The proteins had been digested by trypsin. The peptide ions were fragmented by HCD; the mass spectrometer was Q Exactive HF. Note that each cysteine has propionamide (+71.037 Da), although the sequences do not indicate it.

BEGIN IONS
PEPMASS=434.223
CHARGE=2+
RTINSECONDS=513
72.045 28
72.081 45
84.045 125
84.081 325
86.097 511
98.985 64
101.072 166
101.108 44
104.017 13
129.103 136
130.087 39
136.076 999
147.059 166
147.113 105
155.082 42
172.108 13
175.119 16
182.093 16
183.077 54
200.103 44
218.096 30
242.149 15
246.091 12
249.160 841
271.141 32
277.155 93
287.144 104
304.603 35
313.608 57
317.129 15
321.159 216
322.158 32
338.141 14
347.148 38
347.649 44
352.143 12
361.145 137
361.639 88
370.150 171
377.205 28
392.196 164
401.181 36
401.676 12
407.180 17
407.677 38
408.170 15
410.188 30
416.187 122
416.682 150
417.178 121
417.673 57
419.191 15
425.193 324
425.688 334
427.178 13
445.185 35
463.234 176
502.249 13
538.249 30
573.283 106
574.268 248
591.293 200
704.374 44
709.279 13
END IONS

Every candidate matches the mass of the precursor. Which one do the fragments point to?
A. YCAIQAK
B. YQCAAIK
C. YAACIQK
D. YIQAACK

Option D.

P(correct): 99%
Fragment ions: 84.045 -> immonium Q-NH3; 84.081 -> immonium K-NH3; 86.097 -> immonium L/I; 101.072 -> immonium Q; 101.108 -> immonium K; 129.103 -> y1-H2O; 130.087 -> y1-NH3; 136.076 -> immonium Y; 147.113 -> y1; 172.108 -> int(QA-CO); 200.103 -> int(QA); 218.096 -> int(AC-CO); 242.149 -> int(IQ); 246.091 -> int(AC); 249.160 -> a2; 271.141 -> int(QAA); 277.155 -> b2; 317.129 -> int(AAC); 321.159 -> y2; 392.196 -> y3; 445.185 -> int(QAAC); 463.234 -> y4; 574.268 -> y5-NH3; 591.293 -> y5; 704.374 -> y6